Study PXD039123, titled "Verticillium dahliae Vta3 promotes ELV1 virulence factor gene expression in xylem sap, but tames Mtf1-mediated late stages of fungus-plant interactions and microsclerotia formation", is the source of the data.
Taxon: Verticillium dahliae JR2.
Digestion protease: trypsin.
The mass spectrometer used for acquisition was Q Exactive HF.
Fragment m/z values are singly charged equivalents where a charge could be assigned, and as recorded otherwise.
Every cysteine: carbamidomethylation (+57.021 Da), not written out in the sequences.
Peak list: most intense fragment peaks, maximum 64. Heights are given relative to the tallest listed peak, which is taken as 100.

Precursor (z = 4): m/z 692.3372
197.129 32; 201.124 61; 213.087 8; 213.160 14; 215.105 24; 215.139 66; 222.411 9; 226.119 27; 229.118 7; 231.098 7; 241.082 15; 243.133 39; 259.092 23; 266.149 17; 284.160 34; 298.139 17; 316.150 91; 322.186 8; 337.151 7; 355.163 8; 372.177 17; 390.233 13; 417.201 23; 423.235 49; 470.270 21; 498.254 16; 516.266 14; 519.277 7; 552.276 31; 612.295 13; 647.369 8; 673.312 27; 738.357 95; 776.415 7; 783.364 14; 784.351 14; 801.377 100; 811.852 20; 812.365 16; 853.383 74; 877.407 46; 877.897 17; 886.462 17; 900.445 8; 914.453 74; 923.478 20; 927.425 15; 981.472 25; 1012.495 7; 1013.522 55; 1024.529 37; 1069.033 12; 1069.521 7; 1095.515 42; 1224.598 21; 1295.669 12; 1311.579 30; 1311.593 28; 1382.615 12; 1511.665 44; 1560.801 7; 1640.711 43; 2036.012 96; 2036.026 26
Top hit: LSDDNKQIVIEEASENKDWETFR, almost certain, 99%
PTMs: none | Formula: C119H184N32O44 | Measured neutral mass: 2765.320 Da | Stretches of unproven order: L1-S2, D4-K6, S14-E15, F22-R23
Fragment annotation:
- y2, 322.186
- y3, 423.235
- y4, 552.276
- y5, 738.357
- y6, 853.383
- y7, 981.472
- y8, 1095.515
- y10, 1311.593
- y11, 1382.615
- y12, 1511.665
- y13, 1640.711
- y14^2+, 877.407
- b2, 201.124
- b3, 316.150
- b6, 673.312
- b7, 801.377
- b8, 914.453
- b9, 1013.522
- y13-H2O^2+, 811.852
- b3-H2O, 298.139
- b7-H2O, 783.364
- b7-NH3, 784.351
- b9-H2O^2+, 498.254
- a8, 886.462
- int(ET-H2O), 213.087
- int(IV), 213.160
- int(IE-CO), 215.139
- int(ET), 231.098
- int(EE-H2O), 241.082
- int(IE), 243.133
- int(EE), 259.092
- int(IEE), 372.177